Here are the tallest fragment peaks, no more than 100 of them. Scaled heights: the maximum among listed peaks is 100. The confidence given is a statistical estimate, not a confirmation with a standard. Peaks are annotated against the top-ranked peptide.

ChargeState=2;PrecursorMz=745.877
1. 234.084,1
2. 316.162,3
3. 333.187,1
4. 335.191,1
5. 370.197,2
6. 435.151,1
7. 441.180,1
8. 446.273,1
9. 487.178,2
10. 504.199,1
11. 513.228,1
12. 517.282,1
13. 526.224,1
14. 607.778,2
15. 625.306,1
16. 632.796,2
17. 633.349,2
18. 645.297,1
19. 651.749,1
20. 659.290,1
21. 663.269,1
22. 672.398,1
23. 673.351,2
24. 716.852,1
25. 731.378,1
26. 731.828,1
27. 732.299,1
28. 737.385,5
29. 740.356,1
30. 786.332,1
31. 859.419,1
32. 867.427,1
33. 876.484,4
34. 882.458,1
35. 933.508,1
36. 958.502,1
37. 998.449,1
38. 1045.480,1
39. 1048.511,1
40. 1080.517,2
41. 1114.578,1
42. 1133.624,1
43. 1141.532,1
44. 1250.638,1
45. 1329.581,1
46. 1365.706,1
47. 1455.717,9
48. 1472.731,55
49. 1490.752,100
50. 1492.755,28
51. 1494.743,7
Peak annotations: 1490.752: parent, 876.484: y7, 316.162: y2-NH3, 487.178: b4, 333.187: y2, 1133.624: y9, 786.332: b7-NH3, 1141.532: b10-NH3, 1045.480: b9, 446.273: y3
Sequence: QNDEKTSLEIWK, probability 0.90
Modified residues: none; Formula: C65H103N17O23; Protein match: Small ribosomal subunit protein uS7 (rpsG, A5FMY4); Species: Flavobacterium johnsoniae; Neutral mass: 1489.739 Da

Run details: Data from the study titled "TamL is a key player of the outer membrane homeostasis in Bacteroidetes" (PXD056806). The sample was prepared from Flavobacterium johnsoniae. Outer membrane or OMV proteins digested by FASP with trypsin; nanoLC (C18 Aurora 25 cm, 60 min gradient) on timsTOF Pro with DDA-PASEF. Sample conditions: medium: CYE medium. Protease for the digest: trypsin. The data come from timsTOF Pro.